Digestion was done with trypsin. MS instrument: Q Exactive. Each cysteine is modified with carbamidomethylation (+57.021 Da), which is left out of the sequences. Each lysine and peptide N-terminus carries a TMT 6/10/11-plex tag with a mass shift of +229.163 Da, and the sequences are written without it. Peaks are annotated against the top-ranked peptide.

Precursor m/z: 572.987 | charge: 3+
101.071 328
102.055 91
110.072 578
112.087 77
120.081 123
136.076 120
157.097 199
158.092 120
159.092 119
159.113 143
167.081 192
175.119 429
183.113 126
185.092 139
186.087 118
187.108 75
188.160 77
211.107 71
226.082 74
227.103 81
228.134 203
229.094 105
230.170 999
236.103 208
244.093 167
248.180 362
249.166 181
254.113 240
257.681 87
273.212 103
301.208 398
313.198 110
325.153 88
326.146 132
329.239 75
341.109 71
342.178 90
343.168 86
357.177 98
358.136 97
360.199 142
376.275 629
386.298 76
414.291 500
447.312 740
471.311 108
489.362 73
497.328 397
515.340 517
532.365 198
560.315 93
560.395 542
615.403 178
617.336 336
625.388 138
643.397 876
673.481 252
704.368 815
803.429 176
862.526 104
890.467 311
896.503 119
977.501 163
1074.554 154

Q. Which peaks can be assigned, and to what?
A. 175.119 y1, 360.199 y3, 560.315 y5, 617.336 y6, 704.368 y7, 803.429 y8, 890.467 y9, 977.501 y10, 1074.554 y11, 301.208 b1, 414.291 b2, 515.340 b3, 643.397 b4, 158.092 y1-NH3, 343.168 y3-NH3, 497.328 b3-H2O, 625.388 b4-H2O, 896.503 b7-H2O, 273.212 a1, 386.298 a2, 615.403 a4, 157.097 int PS-CO, 159.113 int SV-CO, 167.081 int PS-H2O, 185.092 int PS, 186.087 int GQ, 187.108 int SV, 101.071 imm(Q), 112.087 imm(R-NH3), 230.170 cleaved tag

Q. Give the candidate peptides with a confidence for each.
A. ALTQPSSVSGSLGQR
Probability correct: 99%

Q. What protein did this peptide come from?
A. Ig lamda chain variable region (A0A6B9SF49), residues 5 to 19.

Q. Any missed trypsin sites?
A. No.

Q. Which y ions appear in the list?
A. y1, y3, y5, y6, y7, y8, y9, y10 and y11.